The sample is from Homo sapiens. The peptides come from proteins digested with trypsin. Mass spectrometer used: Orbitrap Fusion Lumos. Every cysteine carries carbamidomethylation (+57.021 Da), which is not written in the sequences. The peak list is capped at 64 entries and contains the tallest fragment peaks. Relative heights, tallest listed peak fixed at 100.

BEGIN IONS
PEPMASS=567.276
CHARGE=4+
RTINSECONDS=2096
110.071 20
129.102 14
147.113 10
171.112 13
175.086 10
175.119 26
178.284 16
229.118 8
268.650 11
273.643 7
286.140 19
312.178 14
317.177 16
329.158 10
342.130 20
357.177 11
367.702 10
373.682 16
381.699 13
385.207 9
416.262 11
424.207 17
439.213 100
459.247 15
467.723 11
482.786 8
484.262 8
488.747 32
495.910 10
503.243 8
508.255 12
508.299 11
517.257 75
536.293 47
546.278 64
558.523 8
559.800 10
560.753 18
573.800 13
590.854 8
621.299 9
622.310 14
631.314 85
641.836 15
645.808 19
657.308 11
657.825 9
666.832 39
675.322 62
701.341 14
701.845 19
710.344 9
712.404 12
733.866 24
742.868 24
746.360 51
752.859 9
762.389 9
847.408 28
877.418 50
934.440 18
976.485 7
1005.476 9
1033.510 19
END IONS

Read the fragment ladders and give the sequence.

Precursor at m/z 567.276 and 4+, hence neutral mass 2265.075 Da.

Series: y; read from: C-terminus; start: water plus a proton (19.018):
y1 175.119: +156.101 = R
y2 312.178: +137.059 = H
y3 459.247: +147.069 = F
y4 546.278: +87.031 = S
y5 675.322: +129.044 = E
y6 746.360: +71.038 = A
y7 847.408: +101.048 = T
y8 934.440: +87.032 = S
y9 1005.476: +71.036 = A
Last y -> MH+ (whole peptide): 1260.61 = an unresolved gap

In the b series, reading runs from the N-terminus and begins at a proton (1.007):
b? 536.293: +535.286 = an unresolved gap
b? 762.389: +226.096 = maybe E + P; order not shown
b? 877.418: +115.029 = D
b? 976.485: +99.067 = V
b? 1033.510: +57.025 = G

Given the precursor mass, the b ion at 1033.510 and the y ion at 1005.476 break bonds that are 228.10 apart: maybe D + L/I, or E + V, or M + P, or N + N; order not shown

These singly charged ions give only part of the sequence: [535.286 Da][226.096 Da]DVG[228.10 Da]ASTAESFHR.

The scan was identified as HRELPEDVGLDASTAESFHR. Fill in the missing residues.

HREL weighs 535.287, for the gap of 535.286.
PE weighs 226.095, for the gap of 226.096.
LD weighs 228.111, for the gap of 228.10.
Whole peptide: calculated 2265.077 Da, measured 2265.075.

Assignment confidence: confident
Fragment ions:
110.071	imm H
171.112	internal-GL
175.119	y1
229.118	internal-LD
268.650	b4 2+
273.643	y4 2+
286.140	internal-GLD
312.178	y2
317.177	b5 2+
329.158	y5-H2O 2+
342.130	internal-PED
357.177	internal-GLDA
373.682	y6 2+
381.699	b6 2+
385.207	internal-DVGL
424.207	y7 2+
439.213	b7 2+
459.247	y3
467.723	y8 2+
488.747	b8 2+
503.243	y9 2+
508.255	b9-H2O 2+
508.299	a4
517.257	b9 2+
536.293	b4
546.278	y4
560.753	y10 2+
573.800	b10 2+
622.310	b11-H2O 2+
631.314	b11 2+
645.808	y12 2+
657.308	y5-H2O
657.825	b12-H2O 2+
666.832	b12 2+
675.322	y5
701.341	b13-H2O 2+
701.845	b13-H2O 2+ M+1
710.344	b13 2+
746.360	y6
752.859	y14 2+
762.389	b6
847.408	y7
877.418	b7
934.440	y8
976.485	b8
1005.476	y9
1033.510	b9